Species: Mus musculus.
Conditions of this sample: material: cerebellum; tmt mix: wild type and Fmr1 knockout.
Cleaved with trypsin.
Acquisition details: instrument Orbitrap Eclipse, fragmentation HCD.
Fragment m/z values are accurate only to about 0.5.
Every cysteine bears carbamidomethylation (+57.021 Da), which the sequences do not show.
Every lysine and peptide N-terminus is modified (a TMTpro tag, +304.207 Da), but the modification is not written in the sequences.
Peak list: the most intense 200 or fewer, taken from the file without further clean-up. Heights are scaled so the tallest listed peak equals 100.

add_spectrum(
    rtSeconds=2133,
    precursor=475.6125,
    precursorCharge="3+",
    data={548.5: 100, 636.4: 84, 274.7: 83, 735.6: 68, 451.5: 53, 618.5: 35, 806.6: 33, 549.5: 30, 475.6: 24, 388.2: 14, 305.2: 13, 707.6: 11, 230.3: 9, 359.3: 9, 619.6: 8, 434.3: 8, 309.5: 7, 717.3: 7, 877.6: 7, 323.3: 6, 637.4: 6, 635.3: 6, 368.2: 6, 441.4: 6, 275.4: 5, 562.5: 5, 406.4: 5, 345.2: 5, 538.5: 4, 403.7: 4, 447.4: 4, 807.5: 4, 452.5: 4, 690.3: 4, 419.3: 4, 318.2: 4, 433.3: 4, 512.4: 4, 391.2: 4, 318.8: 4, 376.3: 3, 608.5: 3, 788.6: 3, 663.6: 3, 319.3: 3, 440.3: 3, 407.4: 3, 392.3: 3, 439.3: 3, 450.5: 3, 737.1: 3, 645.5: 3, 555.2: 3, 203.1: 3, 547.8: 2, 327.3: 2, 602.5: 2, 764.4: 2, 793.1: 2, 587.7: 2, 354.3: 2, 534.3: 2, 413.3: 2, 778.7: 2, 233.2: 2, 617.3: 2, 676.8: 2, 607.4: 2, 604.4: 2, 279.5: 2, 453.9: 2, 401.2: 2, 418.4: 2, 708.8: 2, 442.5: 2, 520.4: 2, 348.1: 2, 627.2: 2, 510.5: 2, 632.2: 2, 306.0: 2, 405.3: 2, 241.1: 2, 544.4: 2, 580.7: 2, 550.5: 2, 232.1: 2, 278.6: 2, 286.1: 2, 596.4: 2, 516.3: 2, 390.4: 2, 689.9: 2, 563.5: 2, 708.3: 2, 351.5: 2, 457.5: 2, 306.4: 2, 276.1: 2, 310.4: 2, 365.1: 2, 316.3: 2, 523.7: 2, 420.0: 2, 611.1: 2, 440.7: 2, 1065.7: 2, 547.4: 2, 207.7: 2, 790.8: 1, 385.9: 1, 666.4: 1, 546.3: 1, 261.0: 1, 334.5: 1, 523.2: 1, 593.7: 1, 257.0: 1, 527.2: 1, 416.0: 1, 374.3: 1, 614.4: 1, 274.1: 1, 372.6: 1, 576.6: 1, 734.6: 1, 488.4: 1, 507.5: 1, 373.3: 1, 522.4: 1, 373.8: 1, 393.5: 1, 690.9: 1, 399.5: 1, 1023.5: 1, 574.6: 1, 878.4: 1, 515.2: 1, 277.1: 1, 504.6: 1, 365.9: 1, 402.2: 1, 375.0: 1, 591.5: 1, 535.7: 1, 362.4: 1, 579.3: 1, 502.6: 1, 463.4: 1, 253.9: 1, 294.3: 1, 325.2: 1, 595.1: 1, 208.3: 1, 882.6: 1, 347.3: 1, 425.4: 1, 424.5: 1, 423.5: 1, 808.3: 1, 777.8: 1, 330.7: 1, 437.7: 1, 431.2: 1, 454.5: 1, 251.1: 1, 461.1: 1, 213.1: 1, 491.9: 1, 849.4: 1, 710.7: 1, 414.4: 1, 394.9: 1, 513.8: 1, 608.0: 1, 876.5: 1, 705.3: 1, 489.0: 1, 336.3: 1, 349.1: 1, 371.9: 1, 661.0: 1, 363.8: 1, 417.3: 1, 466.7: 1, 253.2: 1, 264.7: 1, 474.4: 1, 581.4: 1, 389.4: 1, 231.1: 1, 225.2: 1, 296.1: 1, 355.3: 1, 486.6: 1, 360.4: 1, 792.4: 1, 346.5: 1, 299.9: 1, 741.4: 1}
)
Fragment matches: 451.5 y1 | 548.5 y2 | 274.7 y2++ | 434.3 b1 | 636.4 b3 | 735.6 b4 | 806.6 b5 | 877.6 b6 | 618.5 b3-H2O | 359.3 b4-H2O++ | 406.4 a1 | 608.5 a3 | 707.6 a4 | 452.5 y1 13C | 637.4 b3 13C | 807.5 b5 13C | 878.4 b6 13C
Likeliest peptide: EDSVAAPK, probability 99%
Mods: only the fixed ones; Calculated monoisotopic mass: 1423.8168 Da; Bond coverage: 6 of 7; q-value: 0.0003; From protein: Rho GTPase-activating protein 23 (Arhgap23, Q69ZH9); Measured neutral mass: 1423.816 Da